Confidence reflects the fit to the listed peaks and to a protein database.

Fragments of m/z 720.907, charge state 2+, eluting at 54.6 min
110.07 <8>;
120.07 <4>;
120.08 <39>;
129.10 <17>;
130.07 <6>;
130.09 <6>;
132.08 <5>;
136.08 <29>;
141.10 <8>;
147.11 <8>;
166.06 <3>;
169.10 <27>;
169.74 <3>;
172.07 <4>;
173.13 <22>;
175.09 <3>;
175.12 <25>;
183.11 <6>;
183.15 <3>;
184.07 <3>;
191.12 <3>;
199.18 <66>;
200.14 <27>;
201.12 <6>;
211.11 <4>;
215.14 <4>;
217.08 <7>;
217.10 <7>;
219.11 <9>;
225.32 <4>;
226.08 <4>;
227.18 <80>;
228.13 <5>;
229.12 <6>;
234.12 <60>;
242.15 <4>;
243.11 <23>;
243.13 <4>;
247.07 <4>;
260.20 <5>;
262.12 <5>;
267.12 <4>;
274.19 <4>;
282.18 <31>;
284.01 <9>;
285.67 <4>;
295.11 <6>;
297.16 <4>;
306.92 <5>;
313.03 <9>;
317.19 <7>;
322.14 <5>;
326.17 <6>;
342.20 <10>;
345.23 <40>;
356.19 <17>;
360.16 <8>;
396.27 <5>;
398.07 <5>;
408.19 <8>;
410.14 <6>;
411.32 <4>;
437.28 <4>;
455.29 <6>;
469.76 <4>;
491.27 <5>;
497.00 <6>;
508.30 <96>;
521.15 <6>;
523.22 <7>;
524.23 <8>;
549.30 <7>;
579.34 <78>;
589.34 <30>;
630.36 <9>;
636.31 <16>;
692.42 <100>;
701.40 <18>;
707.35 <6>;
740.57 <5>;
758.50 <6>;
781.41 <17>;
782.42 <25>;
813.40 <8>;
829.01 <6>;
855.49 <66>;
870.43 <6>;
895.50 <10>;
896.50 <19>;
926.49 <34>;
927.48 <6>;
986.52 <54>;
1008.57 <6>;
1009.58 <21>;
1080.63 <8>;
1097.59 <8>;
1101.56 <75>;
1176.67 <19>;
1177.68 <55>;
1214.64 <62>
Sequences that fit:
#1 LLLDMYLAPHVR (almost certain, 99%)
Mods: none | Formula: C67H109N17O16S | Theoretical neutral mass: 1439.7959 Da | Source protein: COP9 signalosome complex subunit 1 (GPS1, Q13098) | Residues: 352-363 | Species: Homo sapiens | Order not shown by the fragments: P9-H10
Peak identities:
* 175.12 = y1
* 274.19 = y2
* 508.30 = y4
* 579.34 = y5
* 692.42 = y6
* 855.49 = y7
* 986.52 = y8
* 1101.56 = y9
* 1214.64 = y10
* 227.18 = b2
* 455.29 = b4
* 491.27 = y4-NH3
* 437.28 = b4-H2O
* 199.18 = a2
* 141.10 = int(AP-CO)
* 169.10 = int(AP)
* 201.12 = int(LD-CO)
* 229.12 = int(LD)
* 247.07 = int(DM)
* 267.12 = int(MY-CO)
* 282.18 = int(LAP)
* 295.11 = int(MY)
* 342.20 = int(LLD)
* 360.16 = int(LDM)
* 408.19 = int(MYL)
* 410.14 = int(DMY)
* 523.22 = int(LDMY)
* 110.07 = imm H
* 136.08 = imm Y

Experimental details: Derived from Homo sapiens. Fragment ions were generated by HCD.